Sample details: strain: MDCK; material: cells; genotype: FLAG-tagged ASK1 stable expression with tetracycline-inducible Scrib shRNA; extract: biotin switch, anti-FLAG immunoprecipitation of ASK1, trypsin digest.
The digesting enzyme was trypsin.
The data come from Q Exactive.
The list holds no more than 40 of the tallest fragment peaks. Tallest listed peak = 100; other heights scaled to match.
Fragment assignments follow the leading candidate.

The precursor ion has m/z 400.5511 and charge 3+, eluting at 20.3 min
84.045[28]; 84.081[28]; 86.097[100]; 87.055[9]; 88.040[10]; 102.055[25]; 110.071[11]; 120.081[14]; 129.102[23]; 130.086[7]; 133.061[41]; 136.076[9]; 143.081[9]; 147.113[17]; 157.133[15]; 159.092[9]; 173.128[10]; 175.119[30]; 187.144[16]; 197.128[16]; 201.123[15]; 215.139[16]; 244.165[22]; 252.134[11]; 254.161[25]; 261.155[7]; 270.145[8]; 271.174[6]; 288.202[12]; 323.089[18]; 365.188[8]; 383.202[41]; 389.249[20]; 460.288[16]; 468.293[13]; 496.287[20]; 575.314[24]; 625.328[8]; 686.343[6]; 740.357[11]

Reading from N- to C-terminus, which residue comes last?
Arginine (R).

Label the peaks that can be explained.
| m/z | ion |
|---|---|
| 175.12 | y1 |
| 288.20 | y2 |
| 389.25 | y3 |
| 460.29 | y4 |
| 575.31 | y5 |
| 254.16 | b2 |
| 383.20 | b3 |
| 496.29 | b4 |
| 625.33 | b5 |
| 740.36 | b6 |
| 271.17 | y2-NH3 |
| 686.34 | y6-H2O |
| 468.29 | a4 |
| 187.14 | internal-TL-CO |
| 197.13 | internal-TL-H2O |
| 215.14 | internal-TL |
| 84.05 | imm. E-H2O |
| 86.10 | imm. L/I |
| 88.04 | imm. D |
| 102.06 | imm. E |

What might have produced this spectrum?
* RPELEDATLR | 99%

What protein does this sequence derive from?
Plectin (PLEC, A0A8I3N0L9), residues 593 to 602.

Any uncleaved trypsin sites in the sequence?
No.

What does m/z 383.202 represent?
At m/z 383.202: b3, corresponding to the first 3 residues (RPE), charge 1+.